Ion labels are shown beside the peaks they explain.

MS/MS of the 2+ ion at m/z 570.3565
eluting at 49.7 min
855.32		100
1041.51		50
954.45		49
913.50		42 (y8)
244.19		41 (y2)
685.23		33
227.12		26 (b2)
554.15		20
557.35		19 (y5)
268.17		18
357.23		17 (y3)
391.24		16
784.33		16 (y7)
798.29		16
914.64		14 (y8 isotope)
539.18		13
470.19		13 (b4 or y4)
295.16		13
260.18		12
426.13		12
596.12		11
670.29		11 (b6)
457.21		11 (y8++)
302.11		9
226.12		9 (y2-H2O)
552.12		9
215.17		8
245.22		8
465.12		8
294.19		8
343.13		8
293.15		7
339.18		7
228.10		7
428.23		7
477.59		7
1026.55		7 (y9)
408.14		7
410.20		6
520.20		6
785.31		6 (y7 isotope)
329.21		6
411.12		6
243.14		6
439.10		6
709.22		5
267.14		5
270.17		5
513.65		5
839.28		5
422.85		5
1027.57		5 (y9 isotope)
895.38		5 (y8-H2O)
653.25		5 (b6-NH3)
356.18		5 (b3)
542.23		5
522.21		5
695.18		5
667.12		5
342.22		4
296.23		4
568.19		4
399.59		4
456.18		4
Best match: LLENLSLLPK, probability 0.99
Modifications: none | Elemental formula: C53H94N12O15 | Mass error: +2.0 ppm | Cleavages seen: 7 of 9 | Organism: Bacillus subtilis | Order taken from the database: N4-L5, P9-K10

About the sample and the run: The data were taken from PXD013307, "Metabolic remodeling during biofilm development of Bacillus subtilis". The sample was prepared from Bacillus subtilis subsp. subtilis NCIB 3610 = ATCC 6051 = DSM 10. Recorded for this sample: strain: NCIB 3610; material: pellicle biofilm cells; time: 28 h. The proteins were cleaved with trypsin. Note that fragmentation was by HCD. The fragment scans are low resolution (about ±0.5 m/z).